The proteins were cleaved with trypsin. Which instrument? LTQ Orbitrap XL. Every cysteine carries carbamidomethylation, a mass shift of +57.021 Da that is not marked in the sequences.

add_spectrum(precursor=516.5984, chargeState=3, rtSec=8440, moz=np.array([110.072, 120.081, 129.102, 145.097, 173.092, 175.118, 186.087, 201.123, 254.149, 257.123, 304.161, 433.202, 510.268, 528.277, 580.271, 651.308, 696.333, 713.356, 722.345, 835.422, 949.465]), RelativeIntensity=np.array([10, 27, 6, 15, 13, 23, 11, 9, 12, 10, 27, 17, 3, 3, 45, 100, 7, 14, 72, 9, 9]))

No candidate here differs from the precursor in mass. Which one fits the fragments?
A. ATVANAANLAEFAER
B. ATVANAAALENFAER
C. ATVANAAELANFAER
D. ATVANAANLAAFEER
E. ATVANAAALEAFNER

Best fit: D
Matched ions (b and y): 9 for A, 5 for B, 5 for C, 11 for D and 5 for E.

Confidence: 0.99
Peak assignments:
* 175.118 = y1
* 304.161 = y2
* 433.202 = y3
* 580.271 = y4
* 651.308 = y5
* 722.345 = y6
* 835.422 = y7
* 949.465 = y8
* 173.092 = b2
* 528.277 = b6
* 713.356 = b8
* 254.149 = b3-H2O
* 510.268 = b6-H2O
* 696.333 = b8-NH3
* 145.097 = a2
* 186.087 = int. AN
* 201.123 = int. TV
* 257.123 = int. ANA
* 120.081 = F immonium